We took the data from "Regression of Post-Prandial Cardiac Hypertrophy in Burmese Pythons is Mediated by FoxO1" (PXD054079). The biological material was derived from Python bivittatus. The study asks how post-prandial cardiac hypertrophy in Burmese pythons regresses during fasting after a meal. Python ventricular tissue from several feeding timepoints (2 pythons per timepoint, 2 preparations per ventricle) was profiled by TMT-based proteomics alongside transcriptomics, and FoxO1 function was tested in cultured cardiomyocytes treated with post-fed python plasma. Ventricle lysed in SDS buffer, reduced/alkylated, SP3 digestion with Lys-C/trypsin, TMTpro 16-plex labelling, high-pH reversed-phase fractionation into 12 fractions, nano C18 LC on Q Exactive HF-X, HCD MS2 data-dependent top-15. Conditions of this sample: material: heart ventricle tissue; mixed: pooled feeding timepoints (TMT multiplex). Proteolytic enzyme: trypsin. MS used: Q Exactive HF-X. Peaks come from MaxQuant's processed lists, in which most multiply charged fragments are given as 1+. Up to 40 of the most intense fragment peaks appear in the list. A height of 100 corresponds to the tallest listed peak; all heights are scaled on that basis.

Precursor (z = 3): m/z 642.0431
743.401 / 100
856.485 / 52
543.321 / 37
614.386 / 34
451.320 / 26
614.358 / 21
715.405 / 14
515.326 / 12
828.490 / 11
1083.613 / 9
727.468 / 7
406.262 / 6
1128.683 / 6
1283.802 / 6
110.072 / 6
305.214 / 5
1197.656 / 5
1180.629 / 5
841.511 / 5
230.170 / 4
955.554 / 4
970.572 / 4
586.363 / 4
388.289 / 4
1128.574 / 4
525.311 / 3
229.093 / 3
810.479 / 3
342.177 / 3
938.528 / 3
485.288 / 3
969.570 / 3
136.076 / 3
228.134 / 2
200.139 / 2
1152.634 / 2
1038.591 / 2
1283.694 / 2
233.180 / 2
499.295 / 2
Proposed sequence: [TMTpro]-THAELLNNLYK[TMTpro]
Certainty: high
Modifications: a TMTpro tag on the N-terminus and a TMTpro tag on K11
Chemical formula: C75[13C]14H144N18[15N]4O24
Bond coverage: 10 of 10
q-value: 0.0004
Residues whose order the peaks leave open: none
Assigned peaks:
743.401 b4+
856.485 b5+
543.321 b2+
614.386 y2+
451.320 y1+
614.358 b3+
715.405 a4+
515.326 a2+
828.490 a5+
1083.613 b7+
727.468 y3+
406.262 b1+
110.072 imm. H
305.214 whole tag
1197.656 b8+
1180.629 b8-NH3+
841.511 y4+
955.554 y5+
586.363 a3+
525.311 b2-H2O+
229.093 internal NN
342.177 internal LNN
938.528 y5-NH3+
485.288 b6++
969.570 b6+
136.076 imm. Y
228.134 internal LN
200.139 internal LN-CO